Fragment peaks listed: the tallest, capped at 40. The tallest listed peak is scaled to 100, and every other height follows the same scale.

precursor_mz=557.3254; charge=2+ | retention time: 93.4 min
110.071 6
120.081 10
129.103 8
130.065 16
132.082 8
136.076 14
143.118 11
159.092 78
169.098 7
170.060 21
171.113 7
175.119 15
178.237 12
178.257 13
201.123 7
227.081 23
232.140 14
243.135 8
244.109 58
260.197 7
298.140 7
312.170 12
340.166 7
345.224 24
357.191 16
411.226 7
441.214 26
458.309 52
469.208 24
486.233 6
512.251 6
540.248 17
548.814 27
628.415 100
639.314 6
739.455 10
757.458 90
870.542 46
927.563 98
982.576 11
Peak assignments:
* 175.119 = y1
* 232.140 = y2
* 345.224 = y3
* 458.309 = y4
* 628.415 = y6
* 757.458 = y7
* 870.542 = y8
* 927.563 = y9
* 244.109 = b2
* 357.191 = b3
* 486.233 = b4
* 548.814 = p-NH3^2
* 143.118 = int(GL-CO)
* 171.113 = int(GL)
* 243.135 = int(LE)
* 159.092 = immonium W
Candidate peptides:
- WGLEAVIIGR (high, 99%)
Modified residues: none
Molecular formula: C52H84N14O13
Error: +1.8 ppm
Matched intensity: 70%
Bonds covered: 8 of 9
Residues whose order the peaks leave open: A5-V6

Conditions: Source organism: Moorella thermoacetica ATCC 39073. The sample: strain: ATCC 39073. Enzymatic digestion was performed using trypsin. These are HCD spectra acquired on Orbitrap Fusion Lumos.